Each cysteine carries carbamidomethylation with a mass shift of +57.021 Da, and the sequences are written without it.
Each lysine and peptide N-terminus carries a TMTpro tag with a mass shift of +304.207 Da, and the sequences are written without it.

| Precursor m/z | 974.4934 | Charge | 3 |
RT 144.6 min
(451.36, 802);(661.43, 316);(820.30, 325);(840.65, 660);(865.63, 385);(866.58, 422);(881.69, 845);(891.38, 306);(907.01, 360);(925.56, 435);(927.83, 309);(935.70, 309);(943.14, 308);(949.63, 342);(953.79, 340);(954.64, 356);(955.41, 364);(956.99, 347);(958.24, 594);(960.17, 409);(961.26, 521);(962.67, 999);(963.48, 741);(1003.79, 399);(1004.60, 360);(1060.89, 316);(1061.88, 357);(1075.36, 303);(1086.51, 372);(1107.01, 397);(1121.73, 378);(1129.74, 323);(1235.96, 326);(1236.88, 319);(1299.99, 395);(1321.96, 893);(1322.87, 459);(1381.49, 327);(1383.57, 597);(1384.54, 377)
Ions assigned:
ion	m/z
y1	451.36
b3	661.43
b11(2+)	840.65
b13(2+)	925.56
b5	935.70
b16(2+)	1107.01
b6	1121.73
y8	1129.74
y10	1299.99
Top candidate: EQVCNWLMEQGLGSYLNSGK
Probability: 90%
Formula: C115[13C]14H203N29[15N]4O39S2
Theoretical neutral mass: 2920.4708 Da
Explained intensity: 23%
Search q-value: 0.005
Source protein: Liprin-beta-1 (PPFIBP1, Q86W92)
Residues: 650-669
Species: Homo sapiens
Observed mass: 2920.458 Da
Order taken from the database: E1-V3, C4-N5, L7-Q10, S14-L16, N17-G19

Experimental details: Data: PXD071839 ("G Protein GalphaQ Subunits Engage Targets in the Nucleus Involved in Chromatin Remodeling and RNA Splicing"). The biological material was derived from Homo sapiens. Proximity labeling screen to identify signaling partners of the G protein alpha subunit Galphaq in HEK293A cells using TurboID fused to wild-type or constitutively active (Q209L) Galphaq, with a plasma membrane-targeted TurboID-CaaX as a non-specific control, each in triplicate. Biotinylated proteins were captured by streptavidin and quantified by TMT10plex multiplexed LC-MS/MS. Recorded for this sample: strain: HEK293A; material: cells; extract: streptavidin pulldown of biotinylated proteins; multiplexed conditions: Galphaq(Q209L)-TurboID, Galphaq(wild type)-TurboID, TurboID-CaaX control. The digestion used trypsin. Spectra were acquired by CID fragmentation; the instrument was Orbitrap Fusion. Fragment tolerance: 0.5 m/z.